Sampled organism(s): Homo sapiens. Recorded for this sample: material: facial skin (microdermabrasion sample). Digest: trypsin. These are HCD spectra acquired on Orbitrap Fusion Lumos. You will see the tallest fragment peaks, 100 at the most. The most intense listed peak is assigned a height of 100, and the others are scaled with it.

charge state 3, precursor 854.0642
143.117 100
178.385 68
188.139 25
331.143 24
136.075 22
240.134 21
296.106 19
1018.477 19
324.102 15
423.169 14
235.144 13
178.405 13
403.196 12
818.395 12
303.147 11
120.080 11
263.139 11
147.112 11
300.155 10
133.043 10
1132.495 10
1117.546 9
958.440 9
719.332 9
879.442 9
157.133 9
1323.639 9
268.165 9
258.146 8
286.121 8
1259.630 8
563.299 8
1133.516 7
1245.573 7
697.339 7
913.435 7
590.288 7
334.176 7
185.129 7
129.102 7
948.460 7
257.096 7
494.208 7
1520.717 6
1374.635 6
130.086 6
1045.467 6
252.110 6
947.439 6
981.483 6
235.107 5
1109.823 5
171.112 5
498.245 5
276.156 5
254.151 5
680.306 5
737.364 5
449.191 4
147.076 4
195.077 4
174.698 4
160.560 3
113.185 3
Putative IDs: {"[Carbamidomethyl]-GHFVAQDTLEC[Carbamidomethyl]QVAEVETGEQR": 0.30, "GH[Carbamidomethyl]FVAQDTLEC[Carbamidomethyl]QVAEVETGEQR": 0.10}
Assignments, assuming the first:
y5: 590.29
y6: 719.33
y7: 818.40
y8: 947.44
y9: 1018.48
y10: 1117.55
b2: 252.11
b4: 498.25
b6: 697.34
imm F: 120.08
imm C(cam): 133.04